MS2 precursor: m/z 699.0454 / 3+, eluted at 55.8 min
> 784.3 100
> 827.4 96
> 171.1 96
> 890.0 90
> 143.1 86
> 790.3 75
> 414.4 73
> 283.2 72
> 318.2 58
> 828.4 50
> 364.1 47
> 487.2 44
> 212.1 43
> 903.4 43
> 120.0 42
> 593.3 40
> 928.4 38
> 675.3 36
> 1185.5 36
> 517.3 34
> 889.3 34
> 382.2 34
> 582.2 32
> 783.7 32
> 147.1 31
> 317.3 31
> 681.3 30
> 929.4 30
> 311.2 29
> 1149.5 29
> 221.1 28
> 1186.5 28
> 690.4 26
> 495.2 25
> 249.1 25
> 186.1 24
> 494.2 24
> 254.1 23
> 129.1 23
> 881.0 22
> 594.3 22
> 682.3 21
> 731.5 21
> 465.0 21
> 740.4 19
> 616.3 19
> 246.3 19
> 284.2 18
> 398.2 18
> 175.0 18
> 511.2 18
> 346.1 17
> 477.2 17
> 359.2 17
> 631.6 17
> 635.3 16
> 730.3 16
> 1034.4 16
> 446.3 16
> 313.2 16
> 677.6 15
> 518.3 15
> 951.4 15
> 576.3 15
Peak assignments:
mz,ion
147.1,y1
246.3,y2
317.3,y3
446.3,y4
517.3,y5
616.3,y6
730.3,y7
827.4,y8
414.4,y8²⁺
928.4,y9
465.0,y9²⁺
1185.5,y12
593.3,y12²⁺
784.3,y15²⁺
889.3,y17²⁺
171.1,b2
318.2,b3
635.3,b12²⁺
740.4,b14²⁺
790.3,b15²⁺
129.1,y1-H2O
511.2,b5-H2O
731.5,b14-H2O²⁺
143.1,a2
518.3,y5 isotope
828.4,y8 isotope
1186.5,y12 isotope
Best candidate: GLM[Oxidation]PNPK[Carbamidomethyl]VGTVTPNVAEAVK
How sure: 70%
Could also be: none found

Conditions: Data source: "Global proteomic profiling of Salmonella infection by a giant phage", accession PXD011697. The analysed material came from Salmonella phage SPN3US. Recorded for this sample: material: cells; medium: M9CA medium with glucose. The proteins had been digested by trypsin. Acquired on Orbitrap Fusion Lumos. Fragments were measured at unit resolution, so match them within 0.5 m/z.